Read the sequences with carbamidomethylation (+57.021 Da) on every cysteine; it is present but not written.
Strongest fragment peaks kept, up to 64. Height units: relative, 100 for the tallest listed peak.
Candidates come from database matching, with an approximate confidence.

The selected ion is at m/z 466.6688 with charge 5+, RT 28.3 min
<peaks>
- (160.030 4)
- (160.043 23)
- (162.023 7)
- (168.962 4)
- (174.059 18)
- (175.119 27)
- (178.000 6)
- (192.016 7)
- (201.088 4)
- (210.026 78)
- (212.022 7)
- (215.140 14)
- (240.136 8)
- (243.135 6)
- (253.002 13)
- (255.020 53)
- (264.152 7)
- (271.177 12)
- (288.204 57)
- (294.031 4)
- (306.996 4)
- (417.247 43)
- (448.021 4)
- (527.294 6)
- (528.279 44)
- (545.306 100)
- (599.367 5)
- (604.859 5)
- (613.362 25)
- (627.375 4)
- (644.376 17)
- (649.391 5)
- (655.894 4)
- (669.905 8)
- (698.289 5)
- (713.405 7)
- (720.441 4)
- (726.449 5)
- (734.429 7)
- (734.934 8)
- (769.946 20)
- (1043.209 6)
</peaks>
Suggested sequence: KELQKVKEEIIEAFVQELR
Assignment confidence: confident, 99%
Mods: none | Formula: C105H177N27O32 | Monoisotopic mass: 2328.3053 Da | Precursor error: +1.0 ppm | Cleavages seen: 10 of 18 | Species: Homo sapiens | Precursor neutral mass: 2328.308 Da | Order taken from the database: K1-V6, K7-I10
Fragment annotation: y1 = 175.119, internal EA = 201.088, internal EL-CO = 215.140, b2-H2O = 240.136, internal EL = 243.135, y4-H2O++ = 264.152, y2-NH3 = 271.177, y2 = 288.204, y3 = 417.247, y4-H2O = 527.294, y4-NH3 = 528.279, y4 = 545.306, b10++ = 613.362, y5 = 644.376, b11++ = 669.905, b6 = 726.449, b12++ = 734.429, b12++ isotope = 734.934, b13++ = 769.946

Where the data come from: Source organism: Homo sapiens. Conditions of this sample: strain: HEK293; material: immunoprecipitated Myc-VASP gel band; genotype: overexpression of Myc-tagged human VASP; treatment: MG-132; dose: 10 µM; time: 1 h; extract: Myc immunoprecipitation. Digest: trypsin. Note that the data were acquired on Q Exactive HF with HCD fragmentation.